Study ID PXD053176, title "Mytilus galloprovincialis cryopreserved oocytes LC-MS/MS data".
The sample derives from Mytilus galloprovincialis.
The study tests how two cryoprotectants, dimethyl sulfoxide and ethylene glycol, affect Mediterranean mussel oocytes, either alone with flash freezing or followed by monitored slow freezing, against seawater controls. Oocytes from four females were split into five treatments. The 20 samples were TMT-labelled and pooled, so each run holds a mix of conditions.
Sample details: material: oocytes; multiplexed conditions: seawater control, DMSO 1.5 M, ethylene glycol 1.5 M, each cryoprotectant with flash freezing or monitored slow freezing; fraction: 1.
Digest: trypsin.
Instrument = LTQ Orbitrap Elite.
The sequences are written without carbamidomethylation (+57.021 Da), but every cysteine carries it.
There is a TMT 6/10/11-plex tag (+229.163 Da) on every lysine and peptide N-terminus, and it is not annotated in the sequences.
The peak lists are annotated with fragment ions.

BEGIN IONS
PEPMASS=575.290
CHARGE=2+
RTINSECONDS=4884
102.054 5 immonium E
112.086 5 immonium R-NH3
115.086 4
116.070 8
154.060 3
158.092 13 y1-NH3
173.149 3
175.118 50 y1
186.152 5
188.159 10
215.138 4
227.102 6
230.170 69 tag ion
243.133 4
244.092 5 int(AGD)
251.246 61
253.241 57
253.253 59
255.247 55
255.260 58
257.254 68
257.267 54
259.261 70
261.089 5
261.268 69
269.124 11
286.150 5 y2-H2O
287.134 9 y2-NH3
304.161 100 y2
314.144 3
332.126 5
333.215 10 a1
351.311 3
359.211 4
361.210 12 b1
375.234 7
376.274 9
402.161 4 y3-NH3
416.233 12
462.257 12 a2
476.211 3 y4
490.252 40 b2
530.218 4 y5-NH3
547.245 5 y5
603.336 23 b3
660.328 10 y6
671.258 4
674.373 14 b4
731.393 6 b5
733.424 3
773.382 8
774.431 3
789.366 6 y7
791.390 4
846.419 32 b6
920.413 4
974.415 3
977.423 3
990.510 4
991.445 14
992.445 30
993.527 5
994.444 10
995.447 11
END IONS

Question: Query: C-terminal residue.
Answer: R, arginine.

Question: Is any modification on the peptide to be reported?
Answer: Modifications to report: none.

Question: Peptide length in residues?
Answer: Peptide length = 8 residues.

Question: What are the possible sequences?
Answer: MELAGDER, 0.99